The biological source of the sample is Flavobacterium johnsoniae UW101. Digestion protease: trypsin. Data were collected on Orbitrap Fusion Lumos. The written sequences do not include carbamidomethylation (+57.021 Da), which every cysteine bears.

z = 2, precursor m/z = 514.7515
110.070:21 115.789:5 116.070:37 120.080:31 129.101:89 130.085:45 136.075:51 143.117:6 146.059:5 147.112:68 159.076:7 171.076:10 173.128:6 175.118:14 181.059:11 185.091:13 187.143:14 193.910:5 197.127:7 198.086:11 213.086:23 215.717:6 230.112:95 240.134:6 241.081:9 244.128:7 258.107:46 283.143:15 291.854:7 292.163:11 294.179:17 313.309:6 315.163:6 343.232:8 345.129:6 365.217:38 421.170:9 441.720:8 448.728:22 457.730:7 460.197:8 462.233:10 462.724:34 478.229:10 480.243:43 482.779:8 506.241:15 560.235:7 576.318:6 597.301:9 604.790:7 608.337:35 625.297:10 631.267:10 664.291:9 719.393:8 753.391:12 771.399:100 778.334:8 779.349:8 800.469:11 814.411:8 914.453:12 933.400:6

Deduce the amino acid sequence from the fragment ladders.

In neutral form, the 2+ precursor at m/z 514.7515 has a mass of 1027.488 Da.

y fragments, read from the C-terminus, starting with one water and one proton (19.018):
y1 147.112: +128.094 = K
y2 294.179: +147.067 = F
y3 365.217: +71.038 = A
y4 480.243: +115.026 = D
y5 608.337: +128.094 = K
y6 771.399: +163.062 = Y
y7 914.453: +143.054 = E(+14.02)
From the last y ion to the intact peptide (MH+): 114.04 = N

For the b series, read from the N-terminus and start from a proton (1.007):
b2 258.107: +257.100 = a gap (could be A + W, or C(+57.02) + P, or E + Q, in either order)
b3 421.170: +163.063 = Y
b5 664.291: +243.121 = a gap (could be D + K, or R + S, in either order)
MH+ - H2O - last b ion: 346.19 = a gap that this step does not resolve

NE(+14.02)YKDAFK, calculated mass 1027.497 Da, is the peptide that was matched.

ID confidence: 90%
Fragment ions: 771.399 = y6 | 230.112 = a2 | 129.101 = y1-H2O | 147.112 = y1 | 136.075 = immonium Y | 258.107 = b2 | 130.085 = y1-NH3 | 480.243 = y4 | 365.217 = y3 | 608.337 = y5 | 120.080 = immonium F | 448.728 = y7-H2O^2 | 294.179 = y2 | 506.241 = parent-NH3^2 | 753.391 = y6-H2O | 914.453 = y7 | 292.163 = int(YK) | 462.233 = y4-H2O | 478.229 = int(YKDA) | 421.170 = b3 | 241.081 = b2-NH3 | 664.291 = b5 | 457.730 = y7^2 | 244.128 = int(KD) | 315.163 = int(KDA)